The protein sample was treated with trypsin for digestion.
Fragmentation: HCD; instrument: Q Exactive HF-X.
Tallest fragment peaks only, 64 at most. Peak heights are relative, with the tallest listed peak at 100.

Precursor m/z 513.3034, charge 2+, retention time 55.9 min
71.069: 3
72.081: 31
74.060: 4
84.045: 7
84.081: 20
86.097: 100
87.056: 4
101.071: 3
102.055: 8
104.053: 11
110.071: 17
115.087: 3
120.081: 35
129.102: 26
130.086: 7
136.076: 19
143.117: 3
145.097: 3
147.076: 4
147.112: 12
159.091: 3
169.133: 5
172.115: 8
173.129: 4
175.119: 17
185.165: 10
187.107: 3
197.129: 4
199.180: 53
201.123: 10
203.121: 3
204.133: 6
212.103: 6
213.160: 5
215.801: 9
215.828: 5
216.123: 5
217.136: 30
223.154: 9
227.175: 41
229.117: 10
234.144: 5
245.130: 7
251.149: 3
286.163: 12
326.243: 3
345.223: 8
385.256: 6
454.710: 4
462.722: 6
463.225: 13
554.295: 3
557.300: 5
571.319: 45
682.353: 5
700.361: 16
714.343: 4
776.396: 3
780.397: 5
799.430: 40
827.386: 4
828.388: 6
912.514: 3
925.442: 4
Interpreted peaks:
72.081: Imm-V
84.045: Imm-E-H2O
86.097: Imm-L/I
102.055: Imm-E
175.119: y_1
185.165: int. LV-CO
199.180: a_2
201.123: int. VE-CO
213.160: int. LV
227.175: b_2
229.117: int. VE
286.163: y_5^2
326.243: b_3
345.223: y_3
554.295: y_5-NH3
571.319: y_5
682.353: y_6-H2O
700.361: y_6
799.430: y_7
912.514: y_8
Top hit: LLVEPEGIR
Posterior probability: 99%
Formula: C46H80N12O14
Cleavages seen: 6 of 8
Neutral mass: 1024.592 Da